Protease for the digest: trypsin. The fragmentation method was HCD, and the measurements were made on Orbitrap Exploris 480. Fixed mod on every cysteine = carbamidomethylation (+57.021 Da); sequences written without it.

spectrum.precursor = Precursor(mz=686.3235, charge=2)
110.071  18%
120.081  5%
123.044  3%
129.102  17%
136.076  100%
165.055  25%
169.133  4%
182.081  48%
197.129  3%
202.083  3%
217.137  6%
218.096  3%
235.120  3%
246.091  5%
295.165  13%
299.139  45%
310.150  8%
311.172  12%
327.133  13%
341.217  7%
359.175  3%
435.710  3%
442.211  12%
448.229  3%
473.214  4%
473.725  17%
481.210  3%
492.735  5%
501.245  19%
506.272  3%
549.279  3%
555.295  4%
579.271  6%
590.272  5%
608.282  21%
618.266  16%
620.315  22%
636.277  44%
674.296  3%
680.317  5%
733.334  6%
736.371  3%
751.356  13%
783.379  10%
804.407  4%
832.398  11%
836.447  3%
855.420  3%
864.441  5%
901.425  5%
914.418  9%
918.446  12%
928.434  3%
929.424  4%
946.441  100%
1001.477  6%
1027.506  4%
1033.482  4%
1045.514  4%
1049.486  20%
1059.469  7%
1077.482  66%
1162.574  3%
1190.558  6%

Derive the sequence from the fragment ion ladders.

The precursor sits at m/z 686.3235 with charge 2+, so the neutral mass is 1370.632 Da.

The y ions, taken from the C-terminus, build up from water plus a proton (19.018):
y1 182.081: +163.063 = Y
y2 295.165: +113.084 = L/I
y? 736.371: +441.206 = a gap, left open
y? 1045.514: +309.143 = a gap, left open
Intact peptide (MH+) less the final y ion: 326.13 = a gap consistent with Y + Y

With a proton (1.007) as the starting point, the b ladder from the N-terminus reads:
b2 327.133: +326.126 = a gap consistent with Y + Y
b? 636.277: +309.144 = a gap, left open
b? 733.334: +97.057 = P
b? 832.398: +99.064 = V
b? 946.441: +114.043 = N
b? 1077.482: +131.041 = M
b? 1190.558: +113.076 = L/I
Interval from the last b ion to the full peptide (MH+ less H2O): 163.07 = Y

These singly charged ions give only part of the sequence: [326.126][309.144]PVNMLY. Any L could be I.

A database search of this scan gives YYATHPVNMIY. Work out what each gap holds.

- YY: calculated 326.127, observed 326.126
- ATH: calculated 309.144, observed 309.144
Its calculated mass is 1370.633 Da, and the precursor gives 1370.632.

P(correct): 0.99
Peak identities: 110.07 -> imm H, 136.08 -> imm Y, 169.13 -> internal PV-CO, 182.08 -> y1, 197.13 -> internal PV, 218.10 -> internal NM-CO, 235.12 -> internal HP, 246.09 -> internal NM, 295.17 -> y2, 299.14 -> a2, 310.15 -> internal ATH, 311.17 -> internal PVN, 327.13 -> b2, 359.18 -> internal NMI, 442.21 -> internal PVNM, 448.23 -> internal HPVN, 473.21 -> internal YATH, 473.73 -> b8^2, 481.21 -> b4-H2O, 555.30 -> internal PVNMI, 608.28 -> a5, 618.27 -> b5-H2O, 636.28 -> b5, 733.33 -> b6, 736.37 -> y6, 804.41 -> a7, 832.40 -> b7, 918.45 -> a8, 928.43 -> b8-H2O, 946.44 -> b8, 1027.51 -> y9-H2O, 1045.51 -> y9, 1049.49 -> a9, 1059.47 -> b9-H2O, 1077.48 -> b9, 1162.57 -> a10, 1190.56 -> b10